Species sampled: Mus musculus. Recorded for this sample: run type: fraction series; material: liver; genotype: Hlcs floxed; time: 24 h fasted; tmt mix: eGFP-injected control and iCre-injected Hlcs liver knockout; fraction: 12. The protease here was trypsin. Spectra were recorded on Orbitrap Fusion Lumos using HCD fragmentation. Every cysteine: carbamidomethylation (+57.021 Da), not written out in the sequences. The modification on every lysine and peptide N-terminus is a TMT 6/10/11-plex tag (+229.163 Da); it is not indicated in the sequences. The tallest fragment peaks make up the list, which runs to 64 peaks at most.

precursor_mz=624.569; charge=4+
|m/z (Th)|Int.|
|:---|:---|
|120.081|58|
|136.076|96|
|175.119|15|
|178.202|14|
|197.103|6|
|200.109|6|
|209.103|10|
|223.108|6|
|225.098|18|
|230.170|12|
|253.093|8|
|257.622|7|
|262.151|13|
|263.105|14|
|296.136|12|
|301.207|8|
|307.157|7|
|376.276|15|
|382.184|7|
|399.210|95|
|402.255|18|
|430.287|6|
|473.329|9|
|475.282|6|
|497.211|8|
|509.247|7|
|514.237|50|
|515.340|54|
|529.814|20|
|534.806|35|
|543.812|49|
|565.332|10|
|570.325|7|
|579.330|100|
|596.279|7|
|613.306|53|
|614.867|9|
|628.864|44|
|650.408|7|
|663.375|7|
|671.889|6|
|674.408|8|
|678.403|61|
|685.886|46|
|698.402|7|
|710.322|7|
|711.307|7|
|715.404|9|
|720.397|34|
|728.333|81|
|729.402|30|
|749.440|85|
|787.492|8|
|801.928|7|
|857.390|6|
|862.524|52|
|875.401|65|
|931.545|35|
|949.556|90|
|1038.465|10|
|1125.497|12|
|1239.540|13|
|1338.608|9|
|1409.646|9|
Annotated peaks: y1 = 175.119; y2 = 262.151; y3 = 399.210; y3++ = 200.109; y4 = 514.237; y4++ = 257.622; y5 = 613.306; y5++ = 307.157; y6 = 728.333; y7 = 875.401; y8 = 1038.465; y9 = 1125.497; y10 = 1239.540; y11 = 1338.608; y12 = 1409.646; b1 = 301.207; b2 = 402.255; b3 = 515.340; b4 = 678.403; b5 = 749.440; b6 = 862.524; b7 = 949.556; b8++ = 543.812; b9++ = 579.330; b10++ = 628.864; b11++ = 685.886; b12++ = 729.402; y3-NH3 = 382.184; y4-NH3 = 497.211; y5-NH3 = 596.279; y6-H2O = 710.322; y6-NH3 = 711.307; y7-H2O = 857.390; b7-H2O = 931.545; b8-H2O++ = 534.806; b9-H2O++ = 570.325; b12-H2O++ = 720.397; b13-H2O++ = 801.928; a4 = 650.408; internal SH-CO = 197.103; internal HA = 209.103; internal SH = 225.098; internal DH = 253.093; internal FD = 263.105; internal SHA = 296.136; immonium F = 120.081; immonium Y = 136.076; intact tag = 230.170
Peptide call: ATLYALSHAVNSYFDVDHSR
How sure: 99%
PTMs: only the fixed ones | Calculated mass: 2494.2444 Da | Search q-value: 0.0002 | Protein's organism: Mus musculus